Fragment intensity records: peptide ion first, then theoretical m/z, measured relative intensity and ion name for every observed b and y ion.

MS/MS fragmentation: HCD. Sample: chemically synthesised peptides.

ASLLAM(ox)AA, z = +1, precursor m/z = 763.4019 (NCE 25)
272.160 / 60 "b3"
308.127 / 549 "y3"
379.165 / 490 "y4"
385.245 / 140 "b4"
456.282 / 320 "b5"
492.249 / 200 "y5"
603.317 / 799 "b6"
605.333 / 160 "y6"
674.354 / 999 "b7"

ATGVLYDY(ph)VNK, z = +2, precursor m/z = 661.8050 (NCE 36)
147.113 / 100 "y1"
173.092 / 330 "b2"
230.114 / 210 "b3"
261.156 / 440 "y2"
329.182 / 230 "b4"
360.224 / 200 "y3"
441.176 / 10 "y6++"
442.266 / 40 "b5"
497.718 / 20 "y7++"
603.254 / 370 "y4"
718.281 / 519 "y5"
881.344 / 999 "y6"
994.428 / 719 "y7"
1093.497 / 50 "y8"
1150.518 / 130 "y9"

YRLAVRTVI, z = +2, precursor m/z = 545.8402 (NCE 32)
132.102 / 152 "y1"
231.170 / 98 "y2"
320.172 / 282 "b2"
380.235 / 413 "b6++"
430.759 / 206 "b7++"
433.256 / 43 "b3"
464.309 / 130 "y8++"
480.293 / 304 "b8++"
488.319 / 87 "y4"
504.293 / 87 "b4"
587.388 / 141 "y5"
603.361 / 174 "b5"
658.425 / 467 "y6"
771.509 / 999 "y7"

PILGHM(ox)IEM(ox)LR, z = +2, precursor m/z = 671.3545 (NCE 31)
175.119 / 170 "y1"
211.144 / 769 "b2"
288.203 / 80 "y2"
324.228 / 270 "b3"
381.250 / 90 "b4"
435.238 / 80 "y3"
481.233 / 360 "y7++"
509.744 / 310 "y8++"
518.309 / 230 "b5"
564.281 / 110 "y4"
566.286 / 999 "y9++"
622.828 / 240 "y10++"
665.344 / 100 "b6"
677.365 / 190 "y5"
778.428 / 50 "b7"
824.400 / 220 "y6"
907.471 / 50 "b8"
961.459 / 130 "y7"
1018.481 / 350 "y8"
1131.565 / 210 "y9"
1167.590 / 40 "b10"

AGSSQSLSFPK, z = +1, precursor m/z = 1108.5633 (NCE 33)
129.066 / 30 "b2"
147.113 / 120 "y1"
216.098 / 260 "b3"
244.166 / 999 "y2"
303.130 / 180 "b4"
391.234 / 529 "y3"
431.188 / 250 "b5"
478.266 / 699 "y4"
518.221 / 250 "b6"
591.350 / 280 "y5"
631.305 / 140 "b7"
678.382 / 330 "y6"
718.337 / 260 "b8"
806.441 / 60 "y7"
865.405 / 160 "b9"
893.473 / 80 "y8"
980.505 / 70 "y9"

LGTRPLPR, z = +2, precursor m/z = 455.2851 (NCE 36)
171.113 / 160 "b2"
175.119 / 440 "y1"
272.172 / 190 "y2"
319.703 / 70 "b6++"
368.229 / 50 "b7++"
370.232 / 40 "y6++"
385.256 / 40 "y3"
398.743 / 60 "y7++"
428.262 / 220 "b4"
482.309 / 999 "y4"
525.314 / 70 "b5"
638.398 / 310 "b6"
735.451 / 70 "b7"

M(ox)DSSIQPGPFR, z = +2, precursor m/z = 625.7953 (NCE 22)
175.119 / 20 "y1"
263.070 / 180 "b2"
350.102 / 100 "b3"
419.240 / 40 "y3"
437.134 / 60 "b4"
476.262 / 40 "y4"
550.218 / 100 "b5"
573.314 / 999 "y5"
678.276 / 340 "b6"
701.373 / 310 "y6"
775.329 / 10 "b7"
814.457 / 90 "y7"
832.351 / 20 "b8"
901.489 / 130 "y8"
988.521 / 130 "y9"
1076.472 / 10 "b10"
1103.548 / 30 "y10"

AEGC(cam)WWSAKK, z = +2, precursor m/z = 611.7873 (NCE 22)
147.113 / 150 "y1"
201.087 / 270 "b2"
258.108 / 20 "b3"
275.208 / 90 "y2"
346.245 / 20 "y3"
418.139 / 60 "b4"
433.277 / 150 "y4"
483.237 / 80 "y7++"
511.747 / 999 "y8++"
576.269 / 230 "y9++"
619.356 / 170 "y5"
790.298 / 70 "b6"
805.436 / 210 "y6"
948.367 / 30 "b8"
965.466 / 30 "y7"
1022.488 / 400 "y8"
1076.462 / 60 "b9"